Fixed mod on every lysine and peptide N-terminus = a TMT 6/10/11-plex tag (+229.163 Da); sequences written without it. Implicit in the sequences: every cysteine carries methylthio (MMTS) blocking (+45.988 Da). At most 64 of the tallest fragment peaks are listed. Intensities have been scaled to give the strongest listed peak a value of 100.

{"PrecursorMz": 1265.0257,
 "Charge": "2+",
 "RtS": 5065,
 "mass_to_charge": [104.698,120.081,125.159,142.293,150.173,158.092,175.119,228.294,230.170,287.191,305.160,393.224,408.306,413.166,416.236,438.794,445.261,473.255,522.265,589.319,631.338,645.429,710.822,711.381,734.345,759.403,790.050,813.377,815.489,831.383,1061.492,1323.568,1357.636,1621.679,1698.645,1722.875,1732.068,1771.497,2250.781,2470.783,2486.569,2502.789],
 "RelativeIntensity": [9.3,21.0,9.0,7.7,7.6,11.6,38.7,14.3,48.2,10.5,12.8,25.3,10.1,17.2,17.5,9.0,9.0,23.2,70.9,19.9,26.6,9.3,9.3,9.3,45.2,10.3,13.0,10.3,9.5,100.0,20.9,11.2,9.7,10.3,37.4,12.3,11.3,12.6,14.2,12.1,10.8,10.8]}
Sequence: GEGWGDPCELCPTEPDEAFR (0.99)
Modified residues: only the fixed ones
Monoisotopic mass: 2528.0319 Da
Error: +1.9 ppm
Intensity explained: 61%
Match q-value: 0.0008
Protein match: Fibrillin-1 (FBN1, G1SKM2)
Protein's organism: Oryctolagus cuniculus
Neutral mass: 2528.037 Da
Assignments:
120.081	immonium F
158.092	y1-17
175.119	y1
230.170	tag ion
287.191	b1
305.160	y2-17
393.224	y3
413.166	internal-PDEA
416.236	b2
445.261	a3
473.255	b3
522.265	y4
734.345	y6
813.377	b6-18
831.383	b6
1061.492	y9
1323.568	y11

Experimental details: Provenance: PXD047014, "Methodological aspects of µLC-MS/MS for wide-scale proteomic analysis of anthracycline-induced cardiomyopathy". The sample comes from Oryctolagus cuniculus. Digestion enzyme: trypsin. Peptides were fragmented with HCD and the spectra were recorded on Q Exactive.